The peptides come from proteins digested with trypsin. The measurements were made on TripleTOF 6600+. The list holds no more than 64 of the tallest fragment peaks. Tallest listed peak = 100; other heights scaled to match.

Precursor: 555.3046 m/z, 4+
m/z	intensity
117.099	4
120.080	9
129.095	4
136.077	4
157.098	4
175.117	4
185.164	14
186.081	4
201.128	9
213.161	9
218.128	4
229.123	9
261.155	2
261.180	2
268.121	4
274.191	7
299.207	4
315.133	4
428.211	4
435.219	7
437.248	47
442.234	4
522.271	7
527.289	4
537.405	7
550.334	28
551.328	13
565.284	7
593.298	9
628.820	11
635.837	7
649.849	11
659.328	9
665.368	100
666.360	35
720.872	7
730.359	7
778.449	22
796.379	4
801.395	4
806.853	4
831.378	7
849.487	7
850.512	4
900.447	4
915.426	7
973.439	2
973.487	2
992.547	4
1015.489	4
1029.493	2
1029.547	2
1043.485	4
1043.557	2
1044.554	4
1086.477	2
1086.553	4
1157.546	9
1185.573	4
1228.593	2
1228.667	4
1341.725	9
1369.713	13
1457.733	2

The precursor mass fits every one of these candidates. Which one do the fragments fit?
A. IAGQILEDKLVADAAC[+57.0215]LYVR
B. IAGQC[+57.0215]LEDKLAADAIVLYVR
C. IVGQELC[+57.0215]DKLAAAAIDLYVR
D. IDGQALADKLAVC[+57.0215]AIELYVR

C, that is, IVGQELC[+57.0215]DKLAAAAIDLYVR.

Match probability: 99%
Identified fragments: imm(Y) (136.08); internal VG (157.10); y1 (175.12); a2 (185.16); b2 (213.16); y2 (274.19); internal GQE (315.13); y3 (437.25); b9++ (522.27); b5 (527.29); y4 (550.33); b12++ (649.85); y5 (665.37); b14++ (720.87); y6 (778.45); y7 (849.49); b8 (915.43); y19-NH3++ (1044.55); a13 (1341.73); b13 (1369.71)